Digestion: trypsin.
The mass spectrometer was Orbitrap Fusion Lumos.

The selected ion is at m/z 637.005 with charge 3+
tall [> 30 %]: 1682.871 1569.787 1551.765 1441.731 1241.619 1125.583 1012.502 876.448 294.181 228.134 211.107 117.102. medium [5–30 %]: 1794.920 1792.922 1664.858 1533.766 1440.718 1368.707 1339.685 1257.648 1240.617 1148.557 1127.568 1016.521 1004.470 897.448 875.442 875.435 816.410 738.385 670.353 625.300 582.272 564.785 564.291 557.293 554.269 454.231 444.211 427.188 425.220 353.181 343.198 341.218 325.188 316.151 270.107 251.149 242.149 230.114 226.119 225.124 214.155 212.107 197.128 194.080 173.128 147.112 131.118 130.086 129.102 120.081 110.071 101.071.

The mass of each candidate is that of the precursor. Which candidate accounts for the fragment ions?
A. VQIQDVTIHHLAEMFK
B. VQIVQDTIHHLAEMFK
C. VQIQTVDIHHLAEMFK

Answer C: VQIQTVDIHHLAEMFK. How many b and y ions match? 12 for A, 11 for B and 14 for C.

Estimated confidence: 99%
Fragment assignments:
| m/z | ion |
|---|---|
| 147.112 | y1 |
| 294.181 | y2 |
| 425.220 | y3 |
| 554.269 | y4 |
| 625.300 | y5 |
| 738.385 | y6 |
| 875.442 | y7 |
| 1012.502 | y8 |
| 1125.583 | y9 |
| 1240.617 | y10 |
| 1339.685 | y11 |
| 1440.718 | y12 |
| 228.134 | b2 |
| 341.218 | b3 |
| 129.102 | y1-H2O |
| 130.086 | y1-NH3 |
| 1551.765 | y13-NH3 |
| 1664.858 | y14-NH3 |
| 1792.922 | y15-NH3 |
| 211.107 | b2-NH3 |
| 214.155 | int(QI-CO) |
| 230.114 | int(QT) |
| 242.149 | int(QI) |
| 251.149 | int(IH) |
| 316.151 | int(TVD) |
| 325.188 | int(IQT-H2O) |
| 343.198 | int(IQT) |
| 444.211 | int(QTVD) |
| 101.071 | imm(Q) |
| 110.071 | imm(H) |
| 120.081 | imm(F) |
| 1241.619 | y10 iso1 |